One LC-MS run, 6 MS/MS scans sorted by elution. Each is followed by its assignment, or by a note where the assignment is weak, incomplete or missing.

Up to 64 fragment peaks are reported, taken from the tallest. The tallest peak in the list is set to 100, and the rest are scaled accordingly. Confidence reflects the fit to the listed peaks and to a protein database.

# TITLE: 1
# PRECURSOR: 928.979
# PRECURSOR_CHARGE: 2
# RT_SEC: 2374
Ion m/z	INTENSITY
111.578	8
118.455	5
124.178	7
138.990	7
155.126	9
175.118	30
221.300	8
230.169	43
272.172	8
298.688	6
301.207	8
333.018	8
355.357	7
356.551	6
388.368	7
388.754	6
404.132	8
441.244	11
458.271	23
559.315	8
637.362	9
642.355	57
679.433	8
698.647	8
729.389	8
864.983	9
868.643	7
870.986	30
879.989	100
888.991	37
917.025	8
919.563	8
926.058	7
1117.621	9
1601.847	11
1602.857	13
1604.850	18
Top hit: (tmt)-ASSSK(tmt)ES(ph)PSPSVR
Match probability: 50%
Other candidates: (tmt)-ASS(ph)SK(tmt)ESPSPSVR (confidence 15%); (tmt)-AS(ph)SSK(tmt)ESPSPSVR (confidence 10%); (tmt)-ASSS(ph)K(tmt)ESPSPSVR (confidence 10%)
Positional isomers that this scan does not fully resolve.
Peak labels for the leading candidate: {"y1 +R": 175.118, "y4 +PSV": 458.271, "y6 +PS": 642.355, "b1 +(tmt)-A": 301.207, "b5": 919.563, "y4-NH3": 441.244, "b7-H3PO4": 1117.621, "b7-H3PO4++": 559.315, "precursor-H3PO4++": 879.989, "intact tag": 230.169}

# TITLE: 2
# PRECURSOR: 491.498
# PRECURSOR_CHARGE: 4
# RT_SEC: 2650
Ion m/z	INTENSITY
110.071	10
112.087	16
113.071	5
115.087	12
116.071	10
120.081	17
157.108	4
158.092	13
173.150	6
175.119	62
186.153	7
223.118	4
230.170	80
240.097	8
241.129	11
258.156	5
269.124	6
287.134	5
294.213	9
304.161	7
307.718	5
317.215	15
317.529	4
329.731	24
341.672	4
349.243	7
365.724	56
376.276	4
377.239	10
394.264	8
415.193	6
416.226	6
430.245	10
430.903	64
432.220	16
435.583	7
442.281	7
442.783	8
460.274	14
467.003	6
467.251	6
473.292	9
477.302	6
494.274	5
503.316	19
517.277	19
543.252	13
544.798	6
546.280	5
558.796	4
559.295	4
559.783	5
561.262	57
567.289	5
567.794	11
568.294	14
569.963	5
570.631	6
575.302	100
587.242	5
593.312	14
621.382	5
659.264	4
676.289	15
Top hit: (tmt)-FT(ph)DTRK(tmt)DEQER
Match probability: 80%
Other candidates: (tmt)-FTDT(ph)RK(tmt)DEQER (confidence 20%)
Positional isomers that this scan does not fully resolve.
Peak labels for the leading candidate: {"y1 +R": 175.119, "y2 +E": 304.161, "y3 +Q": 432.220, "y4 +E": 561.262, "y5 +D": 676.289, "y6++ +K(tmt)": 517.277, "y8+++ +TR": 430.903, "b1 +(tmt)-F": 377.239, "y1-H2O": 157.108, "y1-NH3": 158.092, "y2-NH3": 287.134, "y3-NH3": 415.193, "y4-H2O": 543.252, "y5-NH3": 659.264, "b2-H3PO4": 460.274, "b3-H3PO4": 575.302, "a1": 349.243, "precursor-H3PO4++++": 467.003, "int TR": 258.156, "int K(tmt)D": 473.292, "Imm-R-NH3": 112.087, "Imm-F": 120.081, "intact tag": 230.170, "precursor-H3PO4++++ iso1": 467.251}

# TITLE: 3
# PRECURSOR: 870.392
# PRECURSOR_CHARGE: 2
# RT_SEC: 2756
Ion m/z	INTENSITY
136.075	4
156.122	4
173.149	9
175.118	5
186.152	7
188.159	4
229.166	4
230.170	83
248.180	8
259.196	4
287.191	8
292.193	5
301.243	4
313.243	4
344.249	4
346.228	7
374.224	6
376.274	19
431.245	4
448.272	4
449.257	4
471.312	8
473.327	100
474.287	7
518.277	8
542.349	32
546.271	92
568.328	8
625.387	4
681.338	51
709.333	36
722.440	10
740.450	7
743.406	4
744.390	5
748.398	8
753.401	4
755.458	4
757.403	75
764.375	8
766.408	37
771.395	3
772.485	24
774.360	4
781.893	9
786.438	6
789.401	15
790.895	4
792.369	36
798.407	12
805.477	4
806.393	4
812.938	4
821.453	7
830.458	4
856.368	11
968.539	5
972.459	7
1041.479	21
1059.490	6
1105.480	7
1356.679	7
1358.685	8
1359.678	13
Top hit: (tmt)-GSGDYM(ox)PM(ox)S(ph)PK(tmt)
Match probability: 99%
Peak labels: {"y1 +K(tmt)": 376.274, "y2 +P": 473.327, "b1 +(tmt)-G": 287.191, "b2 +S": 374.224, "b3 +G": 431.245, "b4 +D": 546.271, "b5 +Y": 709.333, "b6 +M(ox)": 856.368, "y3-H3PO4": 542.349, "y5-H3PO4": 786.438, "b6-CH4SO": 792.369, "a1": 259.196, "a2": 346.228, "a4": 518.277, "a5": 681.338, "Imm-Y": 136.075, "intact tag": 230.170}

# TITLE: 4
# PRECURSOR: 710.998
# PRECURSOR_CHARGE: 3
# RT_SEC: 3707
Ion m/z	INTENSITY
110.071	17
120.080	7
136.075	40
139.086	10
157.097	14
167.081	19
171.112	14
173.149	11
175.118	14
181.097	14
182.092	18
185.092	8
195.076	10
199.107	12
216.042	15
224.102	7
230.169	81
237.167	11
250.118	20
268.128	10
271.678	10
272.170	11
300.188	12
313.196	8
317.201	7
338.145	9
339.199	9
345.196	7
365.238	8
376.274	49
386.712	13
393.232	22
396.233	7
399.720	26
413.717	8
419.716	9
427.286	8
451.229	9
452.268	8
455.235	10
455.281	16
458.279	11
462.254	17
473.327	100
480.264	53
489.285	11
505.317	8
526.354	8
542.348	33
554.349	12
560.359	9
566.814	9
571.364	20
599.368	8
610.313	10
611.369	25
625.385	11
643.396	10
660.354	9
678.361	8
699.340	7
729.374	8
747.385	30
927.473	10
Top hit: (tmt)-YSPTS(ph)PTYSPTS(ph)PK(tmt)
Match probability: 55%
Other candidates: (tmt)-YSPTSPTYS(ph)PTS(ph)PK(tmt) (confidence 20%); (tmt)-YSPTS(ph)PTYSPT(ph)SPK(tmt) (confidence 10%); other (confidence 15%)
Positional isomers that this scan does not fully resolve.
Peak labels for the leading candidate: {"y1 +K(tmt)": 376.274, "y2 +P": 473.327, "y2++": 237.167, "y5++ +PTS(ph)": 419.716, "b1 +(tmt)-Y": 393.232, "b2 +S": 480.264, "b4 +PT": 678.361, "y3-H3PO4": 542.348, "y3-H3PO4++": 271.678, "y4-H3PO4": 643.396, "b2-H2O": 462.254, "b4-H2O": 660.354, "b5-H3PO4": 747.385, "a1": 365.238, "a2": 452.268, "Imm-Y": 136.075, "intact tag": 230.169}

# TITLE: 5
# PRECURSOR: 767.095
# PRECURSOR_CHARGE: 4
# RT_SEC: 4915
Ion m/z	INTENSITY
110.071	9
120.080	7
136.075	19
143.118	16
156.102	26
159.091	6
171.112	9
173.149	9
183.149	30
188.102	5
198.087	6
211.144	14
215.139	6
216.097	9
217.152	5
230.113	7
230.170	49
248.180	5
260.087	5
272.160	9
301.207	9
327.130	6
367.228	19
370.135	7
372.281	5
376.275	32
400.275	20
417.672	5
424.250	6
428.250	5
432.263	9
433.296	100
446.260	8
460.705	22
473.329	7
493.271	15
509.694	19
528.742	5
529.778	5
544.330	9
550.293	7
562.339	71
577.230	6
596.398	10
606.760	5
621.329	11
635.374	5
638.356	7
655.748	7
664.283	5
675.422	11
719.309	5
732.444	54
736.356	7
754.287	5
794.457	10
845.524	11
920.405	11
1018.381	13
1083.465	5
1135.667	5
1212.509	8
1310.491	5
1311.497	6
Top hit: (tmt)-HGS(ph)GADS(ph)DYENTQSGDPLLGLEGK(tmt)
Match probability: 99%
Peak labels: {"y1 +K(tmt)": 376.275, "y2 +G": 433.296, "y2++": 217.152, "y3 +E": 562.339, "y4 +L": 675.422, "y5 +G": 732.444, "y6 +L": 845.524, "b1 +(tmt)-H": 367.228, "b2 +G": 424.250, "b5 +S(ph)GA": 719.309, "b6++ +D": 417.672, "y3-H2O": 544.330, "b3-H3PO4": 493.271, "b4-H3PO4": 550.293, "b5-H3PO4": 621.329, "b6-H3PO4": 736.356, "b8-H3PO4": 1018.381, "b8-H3PO4++": 509.694, "b10-H3PO4": 1310.491, "b10-H3PO4++": 655.748, "int LG-CO": 143.118, "int LG": 171.112, "int PL-CO": 183.149, "int NT-CO": 188.102, "int NT-H2O": 198.087, "int PL": 211.144, "int NT": 216.097, "int TQ": 230.113, "int SGD": 260.087, "Imm-H": 110.071, "Imm-Y": 136.075, "intact tag": 230.170, "b10-H3PO4 iso1": 1311.497}

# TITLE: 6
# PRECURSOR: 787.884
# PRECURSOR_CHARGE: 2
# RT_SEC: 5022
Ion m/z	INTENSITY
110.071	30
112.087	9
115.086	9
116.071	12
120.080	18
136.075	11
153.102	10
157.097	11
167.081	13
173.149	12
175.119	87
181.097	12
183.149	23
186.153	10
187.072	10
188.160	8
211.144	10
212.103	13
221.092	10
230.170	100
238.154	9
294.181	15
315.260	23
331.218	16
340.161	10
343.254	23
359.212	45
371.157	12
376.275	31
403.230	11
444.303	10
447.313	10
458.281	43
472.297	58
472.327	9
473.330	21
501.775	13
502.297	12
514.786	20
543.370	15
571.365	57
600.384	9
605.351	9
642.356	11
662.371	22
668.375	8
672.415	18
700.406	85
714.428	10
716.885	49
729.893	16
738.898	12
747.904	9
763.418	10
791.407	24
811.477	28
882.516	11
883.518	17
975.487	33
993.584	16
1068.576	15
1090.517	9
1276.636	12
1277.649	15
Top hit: (tmt)-LDFGETT(ph)VLDR
Match probability: 65%
Other candidates: (tmt)-LDFGET(ph)TVLDR (confidence 30%)
Positional isomers that this scan does not fully resolve.
Peak labels for the leading candidate: {"y1 +R": 175.119, "y3 +LD": 403.230, "y4 +V": 502.297, "b1 +(tmt)-L": 343.254, "b2 +D": 458.281, "b3 +F": 605.351, "b4 +G": 662.371, "b5 +E": 791.407, "a1": 315.260, "a5": 763.418, "precursor-H3PO4++": 738.898, "Imm-R-NH3": 112.087, "Imm-F": 120.080, "intact tag": 230.170}

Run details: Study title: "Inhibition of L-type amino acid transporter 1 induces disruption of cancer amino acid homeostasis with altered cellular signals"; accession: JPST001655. Sampled organism(s): Homo sapiens. Sample conditions: material: biliary tract cancer cells; strain: KKU-100; time: 15 min; extract: Fe(III)-IMAC phosphopeptide enrichment. For digestion, trypsin was used. Recorded on Q Exactive.